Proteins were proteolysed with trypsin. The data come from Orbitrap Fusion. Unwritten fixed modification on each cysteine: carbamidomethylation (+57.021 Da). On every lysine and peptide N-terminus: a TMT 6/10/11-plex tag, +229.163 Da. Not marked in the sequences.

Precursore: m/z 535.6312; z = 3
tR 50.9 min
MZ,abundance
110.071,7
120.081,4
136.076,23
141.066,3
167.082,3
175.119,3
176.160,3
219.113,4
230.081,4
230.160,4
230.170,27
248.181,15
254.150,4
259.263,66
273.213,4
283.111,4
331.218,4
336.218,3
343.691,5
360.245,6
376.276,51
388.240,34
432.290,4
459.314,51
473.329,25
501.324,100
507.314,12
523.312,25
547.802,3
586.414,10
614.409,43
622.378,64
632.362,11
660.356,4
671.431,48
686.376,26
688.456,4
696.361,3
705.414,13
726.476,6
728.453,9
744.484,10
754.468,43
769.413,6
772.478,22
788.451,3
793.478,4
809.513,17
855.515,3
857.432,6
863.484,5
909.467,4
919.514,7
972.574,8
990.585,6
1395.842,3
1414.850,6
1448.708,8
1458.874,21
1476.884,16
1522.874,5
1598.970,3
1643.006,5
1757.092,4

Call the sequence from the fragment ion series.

The precursor appears at m/z 535.6312 with charge 3+; its neutral mass is 1603.872 Da.

y series | from C-terminus | start H2O + H+ (19.018):
y1 376.276: +357.258 = K(+229.16)
y2 523.312: +147.036 = M(+15.99)
y3 686.376: +163.064 = Y
From the last y ion up to MH+: 918.50 = a gap that this step does not resolve

Beginning at a proton (1.007), read the b ions from the N-terminus:
b1 331.218: +330.211 = T with the terminal +229.16
b2 388.240: +57.022 = G
b3 501.324: +113.084 = L/I
b4 614.409: +113.085 = L/I
b5 671.431: +57.022 = G
b6 772.478: +101.047 = T
b7 919.514: +147.036 = M(+15.99)
The whole peptide (MH+ - H2O) lies 667.35 above the last b ion, matching a gap that this step does not resolve

Calculated mass 1603.872 Da; matched peptide TGLIGTM[Oxidation]YM[Oxidation]K. The mass differences alone cannot distinguish L from I.

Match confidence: 0.99
Labelled peaks:
Imm-Y: 136.076
whole tag: 230.170
b1: 331.218
y3^2: 343.691
a2: 360.245
y1: 376.276
b2: 388.240
y2-CH4SO: 459.314
a3: 473.329
b3: 501.324
y2: 523.312
a4: 586.414
b4: 614.409
y3-CH4SO: 622.378
b5: 671.431
y3: 686.376
a6: 744.484
b6-H2O: 754.468
y4-CH4SO: 769.413
b6: 772.478
b7-CH4SO: 855.515
b7: 919.514